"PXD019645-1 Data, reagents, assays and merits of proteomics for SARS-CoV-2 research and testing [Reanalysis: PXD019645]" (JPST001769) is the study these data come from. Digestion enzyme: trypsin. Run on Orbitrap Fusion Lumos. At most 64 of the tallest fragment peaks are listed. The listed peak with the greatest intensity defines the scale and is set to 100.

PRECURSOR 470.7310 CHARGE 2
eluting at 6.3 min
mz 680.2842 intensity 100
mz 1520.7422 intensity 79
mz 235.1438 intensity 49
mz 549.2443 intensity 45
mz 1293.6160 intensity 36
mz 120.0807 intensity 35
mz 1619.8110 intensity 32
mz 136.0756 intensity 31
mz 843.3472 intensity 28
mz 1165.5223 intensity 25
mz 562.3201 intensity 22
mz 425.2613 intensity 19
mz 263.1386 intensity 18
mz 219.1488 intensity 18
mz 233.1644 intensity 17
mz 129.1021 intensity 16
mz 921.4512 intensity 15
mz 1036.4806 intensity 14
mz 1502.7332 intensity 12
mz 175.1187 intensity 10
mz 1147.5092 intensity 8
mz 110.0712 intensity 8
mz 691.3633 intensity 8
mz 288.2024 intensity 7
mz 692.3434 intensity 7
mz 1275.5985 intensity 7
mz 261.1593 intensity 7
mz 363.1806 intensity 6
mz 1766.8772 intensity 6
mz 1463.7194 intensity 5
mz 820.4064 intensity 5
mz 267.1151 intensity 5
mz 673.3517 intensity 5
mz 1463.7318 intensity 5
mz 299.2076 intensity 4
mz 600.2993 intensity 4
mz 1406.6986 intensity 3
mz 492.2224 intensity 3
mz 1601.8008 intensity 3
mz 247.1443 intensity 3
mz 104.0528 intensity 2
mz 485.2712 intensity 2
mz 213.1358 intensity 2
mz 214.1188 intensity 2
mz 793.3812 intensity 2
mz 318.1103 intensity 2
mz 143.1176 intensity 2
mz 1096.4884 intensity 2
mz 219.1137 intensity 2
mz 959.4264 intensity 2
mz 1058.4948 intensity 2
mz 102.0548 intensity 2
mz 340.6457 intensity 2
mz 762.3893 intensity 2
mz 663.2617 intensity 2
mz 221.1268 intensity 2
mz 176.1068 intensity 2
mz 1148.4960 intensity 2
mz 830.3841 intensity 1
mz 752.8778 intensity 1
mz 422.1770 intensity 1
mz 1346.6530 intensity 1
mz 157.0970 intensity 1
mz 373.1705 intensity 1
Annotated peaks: 175.1187 = y1 | 692.3434 = y6 | 793.3812 = y7 | 221.1268 = a2 | 102.0548 = Imm-E | 104.0528 = Imm-M | 120.0807 = Imm-F
What it could be: {"FTSEVAMR": "90%"}
Mods: none | Monoisotopic mass: 939.4484 Da | Mass error: -1.0 ppm | Matched intensity: 8% | Cleavages seen: 3 of 7 | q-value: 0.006
Probable second peptide in the scan: IFVGGIKEDTEEHHLR (4+, m/z 470.75): 261.1593 = b2 | 288.2024 = y2 | 425.2613 = y3 | 562.3201 = y4 | 691.3633 = y5 | 820.4064 = y6 | 921.4512 = y7 | 1036.4806 = y8 | 1165.5223 = y9 | 1293.6160 = y10 | 1406.6986 = y11 | 1463.7194 = y12 | 1520.7422 = y13 | 1619.8110 = y14 | 1766.8772 = y15